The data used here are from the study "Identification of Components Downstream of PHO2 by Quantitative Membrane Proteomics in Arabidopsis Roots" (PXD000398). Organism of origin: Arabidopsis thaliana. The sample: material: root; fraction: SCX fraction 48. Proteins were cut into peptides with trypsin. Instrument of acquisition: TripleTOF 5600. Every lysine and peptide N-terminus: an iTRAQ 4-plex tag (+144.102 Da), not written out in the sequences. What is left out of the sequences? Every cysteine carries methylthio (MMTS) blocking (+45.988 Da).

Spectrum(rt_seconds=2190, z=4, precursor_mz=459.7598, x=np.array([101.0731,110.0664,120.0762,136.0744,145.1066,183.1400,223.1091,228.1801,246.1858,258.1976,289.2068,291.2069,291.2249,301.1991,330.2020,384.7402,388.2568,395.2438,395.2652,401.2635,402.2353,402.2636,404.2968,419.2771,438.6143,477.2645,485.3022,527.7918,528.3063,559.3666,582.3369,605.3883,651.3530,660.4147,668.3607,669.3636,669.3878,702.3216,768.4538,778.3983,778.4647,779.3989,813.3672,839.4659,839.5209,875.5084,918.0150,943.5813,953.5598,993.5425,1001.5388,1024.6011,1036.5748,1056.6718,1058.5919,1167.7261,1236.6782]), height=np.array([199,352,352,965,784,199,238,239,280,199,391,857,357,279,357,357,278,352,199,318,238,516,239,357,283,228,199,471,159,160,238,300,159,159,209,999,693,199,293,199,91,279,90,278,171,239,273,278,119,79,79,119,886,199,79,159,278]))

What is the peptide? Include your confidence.
* IHPIYANTISYQK	0.99

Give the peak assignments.
419.28 y_2 +QK, 582.34 y_3 +Y, 669.36 y_4 +S, 258.20 b_1 +I, 605.39 b_4 +HPI, 768.45 b_5 +Y, 477.26 b_7 2+ +AN, 527.79 b_8 2+ +T, 401.26 y_2-H2O, 651.35 y_4-H2O, 1036.57 b_8-H2O, 1236.68 b_10-H2O, 136.07 Imm-Y

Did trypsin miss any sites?
No missed cleavages.